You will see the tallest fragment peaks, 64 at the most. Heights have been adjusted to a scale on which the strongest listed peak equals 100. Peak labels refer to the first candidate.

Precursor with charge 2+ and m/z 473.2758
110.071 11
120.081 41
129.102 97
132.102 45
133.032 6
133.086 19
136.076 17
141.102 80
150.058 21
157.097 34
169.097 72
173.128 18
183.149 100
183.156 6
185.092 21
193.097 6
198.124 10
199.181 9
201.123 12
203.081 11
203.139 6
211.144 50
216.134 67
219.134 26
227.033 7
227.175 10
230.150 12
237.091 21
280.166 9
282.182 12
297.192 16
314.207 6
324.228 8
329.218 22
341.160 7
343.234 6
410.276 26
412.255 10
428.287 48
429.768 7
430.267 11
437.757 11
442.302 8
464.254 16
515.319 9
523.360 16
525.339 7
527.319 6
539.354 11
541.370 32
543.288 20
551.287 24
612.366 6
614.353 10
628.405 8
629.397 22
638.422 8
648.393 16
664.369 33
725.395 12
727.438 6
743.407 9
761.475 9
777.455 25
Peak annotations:
mz,ion
150.058,y1 +M
237.091,y2 +S
464.254,y4 +KV
551.287,y5 +S
664.369,y6 +L
777.455,y7 +L
437.757,y8^2 +P
169.097,b2 +AP
282.182,b3 +L
141.102,a2
314.207,int. LLS
324.228,int. PLL
329.218,int. LSK
428.287,int. LSKV
442.302,int. LLSK
539.354,int. PLLSK
638.422,int. PLLSKV
Peptide matches:
1. APLLSKVSM: 99%
Modifications: none | Precursor mass error: +0.6 ppm | Share of listed intensity explained: 32% | From protein: Rho GTPase-activating protein 28 (ARHGAP28, Q9P2N2) | Position in protein: 647-655 | Residues the ladder does not order: K6-V7
Probable second peptide in the scan: SPLTKSISL (2+), giving y1 132.102, b2 185.092, y2 219.134, b5 527.319, b6 614.353, y6 648.393, b7 727.438, y7 761.475

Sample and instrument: This one is from Homo sapiens. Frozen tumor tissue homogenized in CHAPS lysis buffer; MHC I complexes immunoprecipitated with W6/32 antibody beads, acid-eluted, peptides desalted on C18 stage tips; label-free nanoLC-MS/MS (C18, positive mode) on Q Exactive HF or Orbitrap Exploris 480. Recorded for this sample: material: lung tumor tissue; clinical group: non-small cell lung carcinoma; extract: MHC class I immunoprecipitation (W6/32), eluted peptides. Measurement was carried out with no protease digestion.